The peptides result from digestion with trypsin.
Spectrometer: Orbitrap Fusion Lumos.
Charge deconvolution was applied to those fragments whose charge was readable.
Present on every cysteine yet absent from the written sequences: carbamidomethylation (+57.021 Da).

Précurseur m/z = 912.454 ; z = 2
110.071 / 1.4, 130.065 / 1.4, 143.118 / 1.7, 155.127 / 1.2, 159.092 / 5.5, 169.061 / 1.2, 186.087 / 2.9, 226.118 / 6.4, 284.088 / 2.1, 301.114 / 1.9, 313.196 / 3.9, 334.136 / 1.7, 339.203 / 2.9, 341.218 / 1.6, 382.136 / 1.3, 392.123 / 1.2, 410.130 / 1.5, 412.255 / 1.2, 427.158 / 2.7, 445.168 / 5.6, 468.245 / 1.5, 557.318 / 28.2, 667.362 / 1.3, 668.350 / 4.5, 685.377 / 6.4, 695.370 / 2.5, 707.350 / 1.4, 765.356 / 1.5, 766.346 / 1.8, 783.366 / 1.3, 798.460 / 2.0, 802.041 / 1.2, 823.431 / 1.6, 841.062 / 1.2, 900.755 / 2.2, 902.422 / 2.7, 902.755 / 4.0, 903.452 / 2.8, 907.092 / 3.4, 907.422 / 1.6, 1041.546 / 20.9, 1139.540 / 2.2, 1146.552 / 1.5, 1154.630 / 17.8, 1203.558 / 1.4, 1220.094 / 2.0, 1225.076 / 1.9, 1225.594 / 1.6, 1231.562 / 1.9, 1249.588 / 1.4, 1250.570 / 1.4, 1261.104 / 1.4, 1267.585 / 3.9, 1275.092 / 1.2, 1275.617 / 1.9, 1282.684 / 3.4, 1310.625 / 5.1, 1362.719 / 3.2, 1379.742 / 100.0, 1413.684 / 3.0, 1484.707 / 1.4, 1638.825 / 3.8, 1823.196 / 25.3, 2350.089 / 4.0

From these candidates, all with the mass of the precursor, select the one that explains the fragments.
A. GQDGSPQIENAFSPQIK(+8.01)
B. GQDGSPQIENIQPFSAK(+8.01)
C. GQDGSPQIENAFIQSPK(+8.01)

The answer is GQDGSPQIENIQPFSAK(+8.01), option B.

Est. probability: 0.99
Annotated peaks: {"y1": 155.127, "b2-NH3": 169.061, "b2": 186.087, "int(PQ)": 226.118, "b3-NH3": 284.088, "b3": 301.114, "y3": 313.196, "int(PQI)": 339.203, "b5-H2O": 427.158, "b5": 445.168, "int(PQIE)": 468.245, "y5": 557.318, "y6-H2O": 667.362, "y6-NH3": 668.350, "y6": 685.377, "int(PQIENI)": 695.370, "b8-H2O": 765.356, "b8": 783.366, "y7": 798.460, "prec-H2O^2": 903.452, "y9": 1041.546, "b11": 1139.540, "y10": 1154.630, "b12-H2O": 1249.588, "b12-NH3": 1250.570, "b12": 1267.585, "y11": 1282.684, "y12-NH3": 1362.719, "y12": 1379.742, "y15": 1638.825}